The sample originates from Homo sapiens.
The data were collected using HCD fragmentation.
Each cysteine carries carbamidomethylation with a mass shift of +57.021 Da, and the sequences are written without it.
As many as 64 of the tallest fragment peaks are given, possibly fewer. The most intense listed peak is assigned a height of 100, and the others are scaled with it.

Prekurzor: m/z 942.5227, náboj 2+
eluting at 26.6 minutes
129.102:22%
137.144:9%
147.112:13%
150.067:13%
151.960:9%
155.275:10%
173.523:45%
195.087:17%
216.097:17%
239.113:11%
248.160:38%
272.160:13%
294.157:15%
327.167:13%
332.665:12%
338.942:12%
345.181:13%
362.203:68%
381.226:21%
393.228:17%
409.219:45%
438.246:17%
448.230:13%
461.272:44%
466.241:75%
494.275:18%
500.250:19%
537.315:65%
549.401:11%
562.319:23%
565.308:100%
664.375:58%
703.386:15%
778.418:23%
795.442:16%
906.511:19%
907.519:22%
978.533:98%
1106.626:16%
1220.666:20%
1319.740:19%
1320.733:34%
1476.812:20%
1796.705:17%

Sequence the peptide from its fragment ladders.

For precursor m/z 942.5227 and charge 2+: neutral mass 1883.031 Da.

Start at 19.018 (water plus a proton) and follow the y series from the C-terminus:
y1 147.112: +128.094 = K
y2 248.160: +101.048 = T
y3 362.203: +114.043 = N
y4 461.272: +99.069 = V
y5 562.319: +101.047 = T
y ion 978.533: +416.214 = a gap, left open
y ion 1106.626: +128.093 = K
y ion 1220.666: +114.040 = N
y ion 1319.740: +99.074 = V
Delta mass, final y ion to intact peptide (MH+): 564.30 = a gap, left open

For the b series, read from the N-terminus and start from a proton (1.007):
b ion 272.160: +271.153 = a gap, left open
b ion 409.219: +137.059 = H
b ion 466.241: +57.022 = G
b ion 565.308: +99.067 = V
b ion 664.375: +99.067 = V
b ion 778.418: +114.043 = N
b ion 906.511: +128.093 = K

Sequence with mass gaps: (271.153 Da)HGVVNK(416.214 Da)TVNTK.

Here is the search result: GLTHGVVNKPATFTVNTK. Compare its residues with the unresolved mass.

271.153 = GLT (calculated 271.153)
416.214 = PATF (calculated 416.206)
Its calculated mass is 1883.026 Da, and the precursor gives 1883.031.

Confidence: very strong
Annotation: {"y(1)-H2O": 129.102, "y(1)": 147.112, "HG internal": 195.087, "NT internal": 216.097, "TH internal": 239.113, "y(2)": 248.160, "b(3)": 272.160, "HGV internal": 294.157, "y(3)-NH3": 345.181, "y(3)": 362.203, "a(4)": 381.226, "b(4)": 409.219, "a(5)": 438.246, "b(5)-H2O": 448.230, "y(4)": 461.272, "b(5)": 466.241, "a(6)": 537.315, "y(5)": 562.319, "b(6)": 565.308, "b(7)": 664.375, "b(14)-H2O^2": 703.386, "b(8)": 778.418, "b(9)": 906.511, "b(9) isotope": 907.519, "y(9)": 978.533, "y(10)": 1106.626, "y(11)": 1220.666, "y(12)": 1319.740}